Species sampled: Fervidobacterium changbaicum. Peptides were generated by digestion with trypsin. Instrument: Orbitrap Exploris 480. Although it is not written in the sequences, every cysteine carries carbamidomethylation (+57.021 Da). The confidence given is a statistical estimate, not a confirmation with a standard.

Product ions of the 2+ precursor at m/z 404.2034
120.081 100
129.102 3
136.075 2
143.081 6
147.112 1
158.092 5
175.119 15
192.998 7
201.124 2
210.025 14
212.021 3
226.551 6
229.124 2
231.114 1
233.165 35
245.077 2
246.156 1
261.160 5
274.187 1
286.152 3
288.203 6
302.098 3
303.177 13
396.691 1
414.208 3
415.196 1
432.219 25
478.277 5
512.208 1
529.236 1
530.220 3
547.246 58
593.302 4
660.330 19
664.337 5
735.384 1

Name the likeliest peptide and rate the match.
FLDEGAR
Reliability: 99%
Other possibilities: none

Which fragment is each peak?
120.081: imm F
158.092: y1-NH3
175.119: y1
233.165: a2
245.077: int DE
246.156: y2
261.160: b2
286.152: y3-NH3
302.098: int DEG
303.177: y3
414.208: y4-H2O
415.196: y4-NH3
432.219: y4
529.236: y5-H2O
530.220: y5-NH3
547.246: y5
660.330: y6

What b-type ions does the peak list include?
b2.

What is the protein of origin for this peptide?
Uncharacterized protein (CBS1_04960, A0ABX5QRW9), residues 116 to 122.